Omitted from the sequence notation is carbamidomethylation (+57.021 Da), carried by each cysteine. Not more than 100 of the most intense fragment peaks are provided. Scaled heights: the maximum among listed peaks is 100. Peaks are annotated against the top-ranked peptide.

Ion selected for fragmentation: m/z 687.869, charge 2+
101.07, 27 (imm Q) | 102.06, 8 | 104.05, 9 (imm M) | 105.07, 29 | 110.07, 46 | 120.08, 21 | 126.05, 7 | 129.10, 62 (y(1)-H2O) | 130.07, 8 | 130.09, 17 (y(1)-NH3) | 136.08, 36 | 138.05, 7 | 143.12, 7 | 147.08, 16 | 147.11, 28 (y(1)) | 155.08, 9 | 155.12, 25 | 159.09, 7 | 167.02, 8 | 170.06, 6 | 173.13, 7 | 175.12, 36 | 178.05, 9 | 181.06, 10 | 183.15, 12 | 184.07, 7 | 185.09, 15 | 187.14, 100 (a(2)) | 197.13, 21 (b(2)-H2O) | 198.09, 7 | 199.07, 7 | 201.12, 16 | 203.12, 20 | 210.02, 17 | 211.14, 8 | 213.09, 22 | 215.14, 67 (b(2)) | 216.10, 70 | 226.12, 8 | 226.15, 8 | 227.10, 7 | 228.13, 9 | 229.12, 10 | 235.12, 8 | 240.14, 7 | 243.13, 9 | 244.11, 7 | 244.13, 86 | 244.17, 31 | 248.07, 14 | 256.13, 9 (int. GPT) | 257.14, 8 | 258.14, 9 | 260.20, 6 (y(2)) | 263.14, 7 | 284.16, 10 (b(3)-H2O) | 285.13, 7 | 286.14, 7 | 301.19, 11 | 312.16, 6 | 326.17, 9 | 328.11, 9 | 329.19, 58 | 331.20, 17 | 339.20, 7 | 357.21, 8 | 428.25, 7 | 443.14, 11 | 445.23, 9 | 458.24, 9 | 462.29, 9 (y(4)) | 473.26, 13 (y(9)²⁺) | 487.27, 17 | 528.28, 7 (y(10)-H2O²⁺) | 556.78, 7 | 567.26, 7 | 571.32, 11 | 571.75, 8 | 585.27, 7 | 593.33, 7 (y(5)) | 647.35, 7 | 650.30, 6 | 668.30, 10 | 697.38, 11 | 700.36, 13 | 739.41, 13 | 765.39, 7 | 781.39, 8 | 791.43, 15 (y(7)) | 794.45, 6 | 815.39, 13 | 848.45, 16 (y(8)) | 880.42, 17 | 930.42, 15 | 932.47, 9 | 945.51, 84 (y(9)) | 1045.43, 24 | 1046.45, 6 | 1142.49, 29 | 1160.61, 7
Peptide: TLSQPGPTMTTIK - very strong
Molecular formula: C59H103N15O20S | Monoisotopic mass: 1373.7225 Da | Intensity explained: 30% | Bonds covered: 8 of 12 | Observed mass: 1373.723 Da | Order not shown by the fragments: T1-L2, S3-Q4, P7-T8

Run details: Organism(s): Ovis aries. Cleavage enzyme: trypsin. Instrument = Q Exactive Plus.